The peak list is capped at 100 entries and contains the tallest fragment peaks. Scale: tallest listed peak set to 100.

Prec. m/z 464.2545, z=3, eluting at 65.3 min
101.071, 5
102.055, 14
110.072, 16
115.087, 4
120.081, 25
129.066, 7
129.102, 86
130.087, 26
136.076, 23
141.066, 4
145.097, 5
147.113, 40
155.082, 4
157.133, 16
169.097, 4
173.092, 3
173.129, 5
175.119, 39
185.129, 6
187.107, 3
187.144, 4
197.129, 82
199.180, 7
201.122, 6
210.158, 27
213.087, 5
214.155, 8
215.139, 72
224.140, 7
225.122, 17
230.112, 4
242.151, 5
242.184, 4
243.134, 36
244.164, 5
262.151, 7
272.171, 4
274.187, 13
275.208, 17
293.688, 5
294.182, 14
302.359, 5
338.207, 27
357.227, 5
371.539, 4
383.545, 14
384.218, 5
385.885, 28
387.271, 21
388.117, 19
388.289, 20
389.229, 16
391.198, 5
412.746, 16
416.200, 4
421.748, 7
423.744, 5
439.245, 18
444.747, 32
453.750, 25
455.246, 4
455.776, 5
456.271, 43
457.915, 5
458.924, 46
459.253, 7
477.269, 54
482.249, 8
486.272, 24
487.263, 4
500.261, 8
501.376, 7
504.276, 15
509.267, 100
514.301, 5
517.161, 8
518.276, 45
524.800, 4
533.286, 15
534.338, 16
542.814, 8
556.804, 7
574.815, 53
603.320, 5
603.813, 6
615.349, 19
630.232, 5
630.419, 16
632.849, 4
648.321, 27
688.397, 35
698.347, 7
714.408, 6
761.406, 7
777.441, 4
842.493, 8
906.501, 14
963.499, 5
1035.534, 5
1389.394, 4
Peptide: ELLEEM(ox)EILKK [confident]
PTMs: oxidation on M6; Formula: C61H107N13O21S; Calculated monoisotopic mass: 1389.7425 Da; Precursor mass error: -0.6 ppm; Bonds covered: 9 of 10; Protein: Serine/threonine-protein kinase MRCK beta (CDC42BPB, Q9Y5S2); Taxon: Homo sapiens; Residues whose order the peaks leave open: E1-L2
Annotated peaks: 509.267 (y8-H2O 2+), 129.102 (y1-H2O), 215.139 (a2), 574.815 (y9 2+), 518.276 (y8 2+), 147.113 (y1), 243.134 (b2), 444.747 (y7-H2O 2+), 338.207 (b3-H2O), 130.087 (y1-NH3), 453.750 (y7 2+), 486.272 (y8-CH4SO 2+), 388.289 (y3), 275.208 (y2), 225.122 (b2-H2O), 389.229 (y6 2+), 630.419 (y5), 383.545 (y9 3+), 906.501 (y7), 102.055 (a1), 842.493 (y7-CH4SO), 542.814 (y9-CH4SO 2+), 501.376 (y4), 1035.534 (y8), 777.441 (y6)

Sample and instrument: Species of origin: Homo sapiens. The sample: material: cultured breast cancer cells. The proteins had been digested by trypsin. Fragmentation was done with HCD.